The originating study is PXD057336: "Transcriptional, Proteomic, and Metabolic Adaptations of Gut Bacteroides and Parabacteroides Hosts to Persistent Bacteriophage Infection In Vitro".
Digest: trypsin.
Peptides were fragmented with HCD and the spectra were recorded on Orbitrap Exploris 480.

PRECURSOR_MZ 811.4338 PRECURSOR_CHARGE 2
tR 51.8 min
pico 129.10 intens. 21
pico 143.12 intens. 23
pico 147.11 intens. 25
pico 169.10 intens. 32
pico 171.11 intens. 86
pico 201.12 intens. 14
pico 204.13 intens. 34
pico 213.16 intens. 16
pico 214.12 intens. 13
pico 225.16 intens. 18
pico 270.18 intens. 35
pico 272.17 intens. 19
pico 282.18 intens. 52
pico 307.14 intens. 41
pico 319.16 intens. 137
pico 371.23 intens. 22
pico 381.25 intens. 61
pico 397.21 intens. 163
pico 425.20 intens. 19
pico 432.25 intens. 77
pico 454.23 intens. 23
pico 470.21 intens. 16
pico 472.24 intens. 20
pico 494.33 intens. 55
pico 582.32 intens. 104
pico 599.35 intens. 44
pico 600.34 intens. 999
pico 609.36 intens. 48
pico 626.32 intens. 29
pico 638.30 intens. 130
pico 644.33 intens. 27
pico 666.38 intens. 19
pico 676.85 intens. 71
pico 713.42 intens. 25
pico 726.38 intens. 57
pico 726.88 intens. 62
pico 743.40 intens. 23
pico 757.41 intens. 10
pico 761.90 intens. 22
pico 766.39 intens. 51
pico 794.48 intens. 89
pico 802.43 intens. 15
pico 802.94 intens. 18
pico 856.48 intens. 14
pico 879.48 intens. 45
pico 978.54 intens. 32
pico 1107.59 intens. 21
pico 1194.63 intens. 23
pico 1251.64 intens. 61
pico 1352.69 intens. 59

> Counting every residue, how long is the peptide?
Residues: 15.

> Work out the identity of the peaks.
y1	147.11
y2	307.14
y3	470.21
y5	638.30
y6	766.39
y7	879.48
y8	978.54
y9	1107.59
y11	1251.64
y11(2+)	626.32
y12	1352.69
y12(2+)	676.85
y13(2+)	726.38
y14(2+)	761.90
b2	171.11
b3	270.18
b4	371.23
b7	644.33
b8	743.40
b9	856.48
y1-H2O	129.10
a2	143.12
prec-H2O(2+)	802.43
y13(2+) 13C	726.88
prec-H2O(2+) 13C	802.94

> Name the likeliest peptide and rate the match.
VAVTGSEVLKPAYC[Carbamidomethyl]K
Estimated probability: 0.99

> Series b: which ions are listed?
b2, b3, b4, b7, b8 and b9.

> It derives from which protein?
Na(+)-translocating NADH-quinone reductase subunit A (nqrA, Q8A8K7, Bacteroides thetaiotaomicron), residues 263 to 277 (shared; other genes: 2).